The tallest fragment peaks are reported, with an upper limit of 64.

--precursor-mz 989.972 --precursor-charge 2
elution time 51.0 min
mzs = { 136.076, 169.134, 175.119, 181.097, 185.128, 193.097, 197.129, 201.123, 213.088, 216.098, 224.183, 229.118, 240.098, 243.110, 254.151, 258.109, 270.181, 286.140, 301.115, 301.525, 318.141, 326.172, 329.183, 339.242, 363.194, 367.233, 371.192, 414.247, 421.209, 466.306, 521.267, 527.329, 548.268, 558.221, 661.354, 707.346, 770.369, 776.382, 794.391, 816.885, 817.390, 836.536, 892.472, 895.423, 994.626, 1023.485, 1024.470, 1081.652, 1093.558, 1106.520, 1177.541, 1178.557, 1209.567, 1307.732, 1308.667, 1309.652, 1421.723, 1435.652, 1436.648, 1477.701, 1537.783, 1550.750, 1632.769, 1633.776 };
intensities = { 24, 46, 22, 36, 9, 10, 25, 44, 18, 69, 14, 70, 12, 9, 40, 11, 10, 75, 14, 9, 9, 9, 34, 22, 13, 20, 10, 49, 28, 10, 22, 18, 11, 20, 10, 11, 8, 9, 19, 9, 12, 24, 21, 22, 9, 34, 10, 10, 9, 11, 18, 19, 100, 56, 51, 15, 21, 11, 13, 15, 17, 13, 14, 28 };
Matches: {"DGQQELVWQTSWGTSTR": "near certain, 99%"}
Molecular formula: C85H127N25O30 | Intensity explained: 23% | Bonds covered: 11 of 16 | Organism: Streptomyces peucetius | Order not shown by the fragments: D1-Q3, L6-V7, G13-T14, S15-T16
Fragment matches:
175.119: y1 +R
363.194: y3 +ST
521.267: y5 +GT
707.346: y6 +W
794.391: y7 +S
895.423: y8 +T
1023.485: y9 +Q
1209.567: y10 +W
1421.723: y12 +LV
1550.750: y13 +E
301.115: b3 +DGQ
558.221: b5 +QE
770.369: b7 +LV
776.382: y7-H2O
371.192: internal-QEL
Probable second peptide in the scan: SQIIDDPESGTPLVIPAAR/2 at m/z 990.03, with b2 216.098, b3 329.183, y4 414.247, y5 527.329, y8 836.536, y13 1307.732, y15 1537.783

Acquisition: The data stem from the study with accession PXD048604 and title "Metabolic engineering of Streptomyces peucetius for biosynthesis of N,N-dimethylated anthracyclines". Organism of origin: Streptomyces peucetius subsp. caesius. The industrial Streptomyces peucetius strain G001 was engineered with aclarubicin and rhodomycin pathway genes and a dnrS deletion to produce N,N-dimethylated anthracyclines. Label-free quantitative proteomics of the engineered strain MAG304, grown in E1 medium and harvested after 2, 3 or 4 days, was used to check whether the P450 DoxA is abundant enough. Digest: trypsin. Tandem mass spectra were obtained on Q Exactive HF by means of HCD fragmentation.